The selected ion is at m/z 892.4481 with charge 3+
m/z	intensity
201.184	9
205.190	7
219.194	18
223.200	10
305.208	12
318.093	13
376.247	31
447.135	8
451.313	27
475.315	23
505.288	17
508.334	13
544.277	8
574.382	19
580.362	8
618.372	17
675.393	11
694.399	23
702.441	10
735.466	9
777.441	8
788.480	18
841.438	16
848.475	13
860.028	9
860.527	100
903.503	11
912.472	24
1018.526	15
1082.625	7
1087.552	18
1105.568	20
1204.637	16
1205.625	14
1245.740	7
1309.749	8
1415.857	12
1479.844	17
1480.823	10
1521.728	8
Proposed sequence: (itraq8)-AELGLDDSVSDDELAM(ox)NEK(itraq8)
Probability: 99%
PTMs: an iTRAQ 8-plex tag on the N-terminus, oxidation on M16 and an iTRAQ 8-plex tag on K19
Intensity explained: 54%
Cleavages seen: 15 of 18
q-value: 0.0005
From protein: Long-chain acyl-CoA synthetase 3 (U5TRJ3)
Protein positions: 608-626
Measured neutral mass: 2674.322 Da
Fragment annotation: 305.21 cleaved tag, 318.09 internal DDS, 376.25 b1, 447.14 internal SDDE, 451.31 y1, 505.29 b2, 580.36 y2, 618.37 b3, 675.39 b4, 694.40 y3, 777.44 y4-CH4SO, 788.48 b5, 841.44 y4, 848.48 y5-CH4SO, 903.50 b6, 912.47 y5, 1018.53 b7, 1087.55 b8-H2O, 1105.57 b8, 1204.64 b9, 1205.63 y8-CH4SO, 1521.73 b12

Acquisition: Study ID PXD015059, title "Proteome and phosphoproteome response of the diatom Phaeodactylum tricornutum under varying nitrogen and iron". Organism of origin: Phaeodactylum tricornutum. Conditions of this sample: material: cells. Digestion enzyme: trypsin. Mass spectrometer: LTQ Orbitrap Velos.